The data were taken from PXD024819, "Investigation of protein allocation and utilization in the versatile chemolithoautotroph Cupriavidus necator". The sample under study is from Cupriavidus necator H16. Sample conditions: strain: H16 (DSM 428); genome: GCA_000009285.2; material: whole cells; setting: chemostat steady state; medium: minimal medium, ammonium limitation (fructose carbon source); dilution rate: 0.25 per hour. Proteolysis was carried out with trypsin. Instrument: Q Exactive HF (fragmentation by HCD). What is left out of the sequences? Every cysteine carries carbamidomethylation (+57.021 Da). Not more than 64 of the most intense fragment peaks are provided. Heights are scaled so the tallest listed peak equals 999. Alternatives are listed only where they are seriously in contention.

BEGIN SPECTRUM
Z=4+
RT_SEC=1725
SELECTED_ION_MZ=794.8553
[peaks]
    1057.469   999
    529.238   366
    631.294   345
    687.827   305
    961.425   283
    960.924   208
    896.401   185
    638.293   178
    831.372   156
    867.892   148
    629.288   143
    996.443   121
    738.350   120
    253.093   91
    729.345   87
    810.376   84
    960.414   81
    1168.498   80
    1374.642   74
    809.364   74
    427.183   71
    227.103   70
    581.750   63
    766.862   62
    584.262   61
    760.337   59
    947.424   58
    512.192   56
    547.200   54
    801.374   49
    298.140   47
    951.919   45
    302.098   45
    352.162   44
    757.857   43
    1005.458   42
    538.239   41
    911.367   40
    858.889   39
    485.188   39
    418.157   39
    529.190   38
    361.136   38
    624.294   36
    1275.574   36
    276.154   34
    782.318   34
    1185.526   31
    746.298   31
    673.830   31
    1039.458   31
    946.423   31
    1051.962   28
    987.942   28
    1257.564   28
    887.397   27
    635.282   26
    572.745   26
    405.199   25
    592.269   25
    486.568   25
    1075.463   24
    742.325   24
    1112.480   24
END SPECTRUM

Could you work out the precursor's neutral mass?
3175.392 Da, found by subtracting 1.00728 from the m/z and multiplying the difference by 4.

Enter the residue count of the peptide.
Peptide length = 29 residues.

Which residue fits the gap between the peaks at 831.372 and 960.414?
Gap 129.042: glutamate (E), residue mass 129.043.

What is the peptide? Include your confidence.
HDVCPTVHESLVTGSDGEAQPEAEPEEEK 0.99

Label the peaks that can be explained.
y2	276.154
y3	405.199
y5	631.294
y6	760.337
y7	831.372
y8	960.414
y9	1057.469
y9^2+	529.238
y10	1185.526
b2	253.093
b3	352.162
b4	512.192
b7	809.364
b8	946.423
b9	1075.463
b9^2+	538.239
b10^2+	581.750
b11	1275.574
b11^2+	638.293
b12	1374.642
b12^2+	687.827
b13^2+	738.350
b14^2+	766.862
b15^2+	810.376
b16^2+	867.892
b17^2+	896.401
b18^2+	960.924
b19^2+	996.443
y6-18	742.325
y9-18	1039.458
y10-17	1168.498
y10-18^2+	584.262
b10-18^2+	572.745
b11-18	1257.564
b11-18^2+	629.288
b13-18^2+	729.345
b14-18^2+	757.857
b15-18^2+	801.374
b16-18^2+	858.889
b17-18^2+	887.397
b18-18^2+	951.919
b20-17^2+	1051.962
int PE	227.103
int PEA	298.140
int DGE	302.098
int TGSD	361.136
int PEAE	427.183
int EPEE	485.188
b18^2+ 13C	961.425

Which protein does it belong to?
Large ribosomal RNA subunit accumulation protein YceD (H16_A2572, Q0K8L6), residues 153 to 181.

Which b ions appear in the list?
b2, b3, b4, b7, b8, b9, b10, b11, b12, b13, b14, b15, b16, b17, b18 and b19.

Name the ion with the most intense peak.
Identity of m/z 1057.469: y9 - the last 9 residues (PEAEPEEEK), charge 1+.

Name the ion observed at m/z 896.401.
At m/z 896.401 the ion is b17^2+, which denotes the first 17 residues (HDVCPTVHESLVTGSDG), charge 2+.